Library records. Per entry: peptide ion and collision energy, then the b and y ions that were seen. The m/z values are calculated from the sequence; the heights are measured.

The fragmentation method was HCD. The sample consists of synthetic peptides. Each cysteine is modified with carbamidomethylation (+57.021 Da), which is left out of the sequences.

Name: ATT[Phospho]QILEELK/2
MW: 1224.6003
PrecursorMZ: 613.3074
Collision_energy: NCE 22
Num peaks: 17
147.113 37 y1
173.092 29 b2
260.197 30 y2
354.106 11 b3
389.239 34 y3
482.165 18 b4
518.282 63 y4
577.789 13 y9²⁺
595.249 49 b5
631.366 100 y5
708.333 22 b6
744.450 77 y6
837.375 18 b7
872.509 27 y7
966.418 15 b8
1053.523 22 y8
1079.502 17 b9

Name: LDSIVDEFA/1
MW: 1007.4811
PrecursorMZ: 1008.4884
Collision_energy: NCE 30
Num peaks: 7
229.118 28 b2
237.123 23 y2
316.150 100 b3
429.234 30 b4
528.303 12 b5
643.330 8 b6
772.372 12 b7

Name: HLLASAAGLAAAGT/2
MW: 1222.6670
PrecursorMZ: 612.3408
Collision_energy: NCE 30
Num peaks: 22
120.066 6 y1
177.087 7 y2
248.124 3 y3
251.150 17 b2
319.161 3 y4
332.692 3 b7²⁺
361.203 18 b8²⁺
364.234 5 b3
390.198 2 y5
417.745 85 b9²⁺
435.271 5 b4
453.264 100 b10²⁺
488.782 23 b11²⁺
522.303 2 b5
524.301 3 b12²⁺
593.341 5 b6
664.378 7 b7
721.399 48 b8
834.483 21 b9
905.520 18 b10
976.557 14 b11
1047.595 7 b12

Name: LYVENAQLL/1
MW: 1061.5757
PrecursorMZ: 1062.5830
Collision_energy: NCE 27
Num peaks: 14
132.102 3 y1
277.155 32 b2
373.245 16 y3
376.223 18 b3
444.282 5 y4
505.266 24 b4
558.325 14 y5
619.309 26 b5
687.367 16 y6
690.346 94 b6
786.436 12 y7
818.404 100 b7
931.488 97 b8
949.499 4 y8

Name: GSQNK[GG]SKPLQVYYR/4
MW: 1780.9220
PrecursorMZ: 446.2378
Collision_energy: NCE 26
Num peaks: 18
145.061 6 b2
175.119 9 y1
251.126 11 y3²⁺
338.182 42 y2
387.162 4 b4
469.758 6 y7²⁺
501.246 100 y3
503.944 4 y11³⁺
527.786 26 b9²⁺
577.322 10 y9²⁺
591.815 25 b10²⁺
600.314 69 y4
629.300 9 b5
641.349 5 b11²⁺
716.332 3 b6
728.373 4 y5
844.427 5 b7
938.509 5 y7